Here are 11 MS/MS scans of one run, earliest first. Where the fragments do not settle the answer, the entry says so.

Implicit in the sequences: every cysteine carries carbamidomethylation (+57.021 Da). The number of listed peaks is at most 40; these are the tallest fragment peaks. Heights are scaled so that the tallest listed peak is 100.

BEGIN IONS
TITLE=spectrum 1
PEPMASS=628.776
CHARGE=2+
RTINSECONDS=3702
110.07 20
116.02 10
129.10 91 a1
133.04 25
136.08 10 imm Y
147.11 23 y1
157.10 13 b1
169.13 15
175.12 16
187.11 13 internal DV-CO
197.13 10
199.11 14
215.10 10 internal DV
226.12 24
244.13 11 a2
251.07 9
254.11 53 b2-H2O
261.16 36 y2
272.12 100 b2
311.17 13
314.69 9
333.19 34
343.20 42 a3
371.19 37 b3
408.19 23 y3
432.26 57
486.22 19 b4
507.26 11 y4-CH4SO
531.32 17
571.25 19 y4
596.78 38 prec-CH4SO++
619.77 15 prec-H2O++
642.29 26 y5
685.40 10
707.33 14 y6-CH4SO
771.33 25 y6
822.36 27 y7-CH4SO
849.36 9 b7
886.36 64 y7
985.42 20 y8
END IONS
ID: [Formyl]-KDVDEAYM[Oxidation]NK - 90%
Modifications: formylation on the N-terminus and oxidation on M8
Monoisotopic mass: 1255.5391 Da
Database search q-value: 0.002

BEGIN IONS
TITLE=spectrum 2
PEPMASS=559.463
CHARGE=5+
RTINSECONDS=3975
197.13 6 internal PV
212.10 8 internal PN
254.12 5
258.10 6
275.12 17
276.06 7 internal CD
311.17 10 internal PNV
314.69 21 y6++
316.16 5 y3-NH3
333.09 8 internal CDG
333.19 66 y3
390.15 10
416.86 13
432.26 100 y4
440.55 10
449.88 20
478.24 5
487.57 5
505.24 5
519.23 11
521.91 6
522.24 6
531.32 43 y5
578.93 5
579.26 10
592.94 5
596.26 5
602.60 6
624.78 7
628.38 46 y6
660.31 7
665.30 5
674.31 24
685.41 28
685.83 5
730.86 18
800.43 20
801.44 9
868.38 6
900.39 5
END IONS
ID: QEAPRNM[Oxidation]VHPNVICDGCNGPVVGTR - 55%

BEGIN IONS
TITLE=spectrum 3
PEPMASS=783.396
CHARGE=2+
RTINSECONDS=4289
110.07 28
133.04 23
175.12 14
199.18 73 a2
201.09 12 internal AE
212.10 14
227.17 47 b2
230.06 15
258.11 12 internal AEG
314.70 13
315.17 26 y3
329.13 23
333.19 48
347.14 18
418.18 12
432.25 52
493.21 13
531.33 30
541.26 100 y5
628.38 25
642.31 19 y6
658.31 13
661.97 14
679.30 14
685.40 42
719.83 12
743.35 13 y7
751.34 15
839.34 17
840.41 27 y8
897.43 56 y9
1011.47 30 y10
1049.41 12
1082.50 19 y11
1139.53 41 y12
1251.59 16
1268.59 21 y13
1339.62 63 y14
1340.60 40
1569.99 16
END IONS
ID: IIAEGANGPTTPEAD[Dehydrated]K - 85%
Modifications: dehydration on D15
Monoisotopic mass: 1564.7733 Da
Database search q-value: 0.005

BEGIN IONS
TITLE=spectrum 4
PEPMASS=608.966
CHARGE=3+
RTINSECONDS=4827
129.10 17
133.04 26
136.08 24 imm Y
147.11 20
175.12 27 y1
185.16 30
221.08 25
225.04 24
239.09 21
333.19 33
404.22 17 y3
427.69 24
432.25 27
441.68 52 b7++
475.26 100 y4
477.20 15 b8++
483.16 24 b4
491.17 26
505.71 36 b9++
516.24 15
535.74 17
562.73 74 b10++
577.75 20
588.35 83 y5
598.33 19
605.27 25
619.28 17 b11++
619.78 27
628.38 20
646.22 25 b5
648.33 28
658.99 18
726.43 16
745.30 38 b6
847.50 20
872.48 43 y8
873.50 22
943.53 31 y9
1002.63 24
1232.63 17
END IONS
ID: [Formyl]-MEGHYVHAGNIIATQR - 85%
Modifications: formylation on the N-terminus
Monoisotopic mass: 1823.8737 Da
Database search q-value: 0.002

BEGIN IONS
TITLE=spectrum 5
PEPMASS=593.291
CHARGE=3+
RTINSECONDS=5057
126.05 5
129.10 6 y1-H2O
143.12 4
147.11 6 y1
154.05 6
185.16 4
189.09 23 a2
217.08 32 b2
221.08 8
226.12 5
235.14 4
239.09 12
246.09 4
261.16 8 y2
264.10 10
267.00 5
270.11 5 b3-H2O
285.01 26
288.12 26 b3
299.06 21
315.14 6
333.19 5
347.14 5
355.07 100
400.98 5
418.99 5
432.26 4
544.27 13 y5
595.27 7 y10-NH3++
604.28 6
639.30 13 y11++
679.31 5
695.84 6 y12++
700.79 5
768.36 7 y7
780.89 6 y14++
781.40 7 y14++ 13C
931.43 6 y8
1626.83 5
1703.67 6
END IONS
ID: SEAVIAQFYHSPADNK isolated at M+1 - 99%
Modifications: none
Monoisotopic mass: 1775.8479 Da
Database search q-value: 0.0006

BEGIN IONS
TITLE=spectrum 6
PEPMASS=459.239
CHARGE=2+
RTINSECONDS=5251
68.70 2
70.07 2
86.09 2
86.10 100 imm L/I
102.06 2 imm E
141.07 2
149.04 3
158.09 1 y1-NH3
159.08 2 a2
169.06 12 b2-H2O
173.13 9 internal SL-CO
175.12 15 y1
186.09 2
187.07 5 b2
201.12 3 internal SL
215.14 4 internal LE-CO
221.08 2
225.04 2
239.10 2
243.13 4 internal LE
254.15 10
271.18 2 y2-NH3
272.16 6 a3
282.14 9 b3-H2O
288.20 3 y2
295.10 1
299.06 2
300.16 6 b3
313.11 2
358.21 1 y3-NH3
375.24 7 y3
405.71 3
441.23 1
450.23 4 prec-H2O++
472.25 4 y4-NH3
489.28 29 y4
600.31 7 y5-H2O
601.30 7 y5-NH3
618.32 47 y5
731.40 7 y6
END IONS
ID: [Formyl]-ASLENSLR - 85%
Modifications: formylation on the N-terminus
Monoisotopic mass: 916.4614 Da
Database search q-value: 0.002

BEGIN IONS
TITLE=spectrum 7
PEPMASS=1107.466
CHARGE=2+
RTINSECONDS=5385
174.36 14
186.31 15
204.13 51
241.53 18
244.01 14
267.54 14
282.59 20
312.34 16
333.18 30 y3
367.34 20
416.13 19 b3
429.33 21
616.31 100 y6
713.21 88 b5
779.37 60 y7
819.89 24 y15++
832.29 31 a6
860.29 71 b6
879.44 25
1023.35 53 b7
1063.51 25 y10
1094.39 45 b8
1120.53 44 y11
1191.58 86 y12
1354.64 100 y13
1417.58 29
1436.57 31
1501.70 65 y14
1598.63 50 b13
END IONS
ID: [Formyl]-EEECHFYAGGQVYPGEASR - 85%
Modifications: formylation on the N-terminus
Monoisotopic mass: 2212.9120 Da
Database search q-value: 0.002

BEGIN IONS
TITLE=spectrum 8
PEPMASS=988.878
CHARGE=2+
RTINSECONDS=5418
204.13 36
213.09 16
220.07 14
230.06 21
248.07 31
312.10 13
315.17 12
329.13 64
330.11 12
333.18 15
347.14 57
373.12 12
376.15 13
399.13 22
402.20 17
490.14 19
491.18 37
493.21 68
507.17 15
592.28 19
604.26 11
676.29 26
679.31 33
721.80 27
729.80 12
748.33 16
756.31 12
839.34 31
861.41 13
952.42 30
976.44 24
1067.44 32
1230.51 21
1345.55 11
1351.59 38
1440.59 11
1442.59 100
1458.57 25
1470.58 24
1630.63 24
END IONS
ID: no peptide assigned

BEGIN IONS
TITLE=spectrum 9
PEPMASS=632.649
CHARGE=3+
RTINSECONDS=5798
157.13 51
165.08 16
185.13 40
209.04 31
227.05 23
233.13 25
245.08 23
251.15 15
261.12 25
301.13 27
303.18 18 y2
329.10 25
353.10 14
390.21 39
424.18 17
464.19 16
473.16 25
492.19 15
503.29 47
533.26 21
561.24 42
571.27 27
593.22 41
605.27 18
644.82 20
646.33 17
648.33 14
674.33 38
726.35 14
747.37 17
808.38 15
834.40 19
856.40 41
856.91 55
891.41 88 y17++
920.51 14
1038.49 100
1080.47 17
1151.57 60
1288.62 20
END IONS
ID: LGSGRGTGQMEGRFTGQR isolated at M+1 - 50%

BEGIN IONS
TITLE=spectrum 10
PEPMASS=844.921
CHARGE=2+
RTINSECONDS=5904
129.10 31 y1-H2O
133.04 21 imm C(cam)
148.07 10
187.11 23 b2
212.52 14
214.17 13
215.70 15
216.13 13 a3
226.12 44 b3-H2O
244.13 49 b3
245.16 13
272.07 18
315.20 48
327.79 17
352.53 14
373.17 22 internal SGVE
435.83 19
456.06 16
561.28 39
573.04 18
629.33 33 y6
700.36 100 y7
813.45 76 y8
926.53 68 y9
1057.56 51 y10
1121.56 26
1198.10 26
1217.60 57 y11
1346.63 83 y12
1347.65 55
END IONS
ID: VSGVECMIIAND[Dehydrated]ATVK - 70%; alternatively VSGVECMIIANDAT[Dehydrated]VK - 15%
The doubt is over which residue is modified.

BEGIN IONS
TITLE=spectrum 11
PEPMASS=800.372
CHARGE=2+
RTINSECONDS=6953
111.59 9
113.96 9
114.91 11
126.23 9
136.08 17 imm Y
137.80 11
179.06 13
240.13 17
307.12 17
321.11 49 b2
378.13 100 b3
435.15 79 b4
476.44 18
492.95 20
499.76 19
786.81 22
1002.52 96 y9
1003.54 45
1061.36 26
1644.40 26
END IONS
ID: [Formyl]-YEGGYPALTEVMNK - 40%

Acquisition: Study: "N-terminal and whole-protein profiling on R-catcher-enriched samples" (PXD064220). The sample was sourced from Homo sapiens. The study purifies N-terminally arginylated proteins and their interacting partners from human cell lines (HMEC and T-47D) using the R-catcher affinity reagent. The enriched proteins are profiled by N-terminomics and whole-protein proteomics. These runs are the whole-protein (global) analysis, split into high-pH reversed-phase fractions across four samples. Recorded for this sample: material: cell line lysate, R-catcher-enriched proteins; treatment: R-catcher pull-down (N-terminal arginylation binder); extract: whole-protein tryptic digest, high-pH RPLC fractionated; fraction: high-pH fraction 04. The protease used was trypsin. Spectra were recorded on Q Exactive using HCD fragmentation.